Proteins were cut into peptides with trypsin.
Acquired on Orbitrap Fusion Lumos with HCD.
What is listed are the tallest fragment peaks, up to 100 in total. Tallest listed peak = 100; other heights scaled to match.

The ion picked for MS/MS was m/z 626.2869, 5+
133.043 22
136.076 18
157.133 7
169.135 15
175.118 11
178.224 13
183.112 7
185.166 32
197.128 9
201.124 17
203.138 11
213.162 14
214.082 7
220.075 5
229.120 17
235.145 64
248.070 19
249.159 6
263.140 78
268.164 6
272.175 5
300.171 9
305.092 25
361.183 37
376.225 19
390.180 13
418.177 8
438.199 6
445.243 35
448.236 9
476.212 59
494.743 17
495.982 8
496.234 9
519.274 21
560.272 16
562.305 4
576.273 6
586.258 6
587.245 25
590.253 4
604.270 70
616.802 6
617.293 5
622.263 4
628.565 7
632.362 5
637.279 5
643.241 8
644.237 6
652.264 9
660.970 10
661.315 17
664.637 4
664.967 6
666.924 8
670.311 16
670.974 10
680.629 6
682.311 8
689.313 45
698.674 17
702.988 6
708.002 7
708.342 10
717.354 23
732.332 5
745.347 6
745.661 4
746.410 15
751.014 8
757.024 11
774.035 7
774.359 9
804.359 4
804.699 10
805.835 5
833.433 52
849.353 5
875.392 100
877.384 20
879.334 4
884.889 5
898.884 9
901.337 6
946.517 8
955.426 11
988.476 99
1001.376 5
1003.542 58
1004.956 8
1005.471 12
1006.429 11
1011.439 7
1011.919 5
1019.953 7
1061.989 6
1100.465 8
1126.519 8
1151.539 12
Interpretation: LVM(ox)DVAHIHEEC(cam)C(cam)KGNVLEC(cam)LQDGER [very likely, 90%]
PTMs: oxidation on M3, carbamidomethylation on C12, carbamidomethylation on C13 and carbamidomethylation on C20
Molecular formula: C127H207N39O45S4
Precursor mass error: -0.3 ppm
Matched intensity: 27%
Cleavages seen: 12 of 25
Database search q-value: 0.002
Neutral mass: 3126.398 Da
Peak identities: [(175.118, "y1"), (361.183, "y3"), (476.212, "y4"), (604.270, "y5"), (717.354, "y6"), (877.384, "y7"), (1006.429, "y8"), (213.162, "b2"), (448.236, "b8²⁺"), (805.835, "b13²⁺"), (955.426, "b16²⁺"), (637.279, "b16³⁺"), (1004.956, "b17²⁺"), (670.311, "b17³⁺"), (708.002, "b18³⁺"), (751.014, "b19³⁺"), (804.359, "b20³⁺"), (586.258, "y5-H2O"), (587.245, "y5-NH3"), (185.166, "a2"), (133.043, "C(cam) immonium"), (708.342, "b18³⁺ 13C"), (804.699, "b20³⁺ 13C")]
Likely co-fragmented peptide: SC(cam)GLSNLAC(cam)IR/2 at m/z 625.80, with b2 248.070, b3 305.092, b4 418.177, y4 519.274, b7 732.332, y7 833.433, y8 946.517, y9 1003.542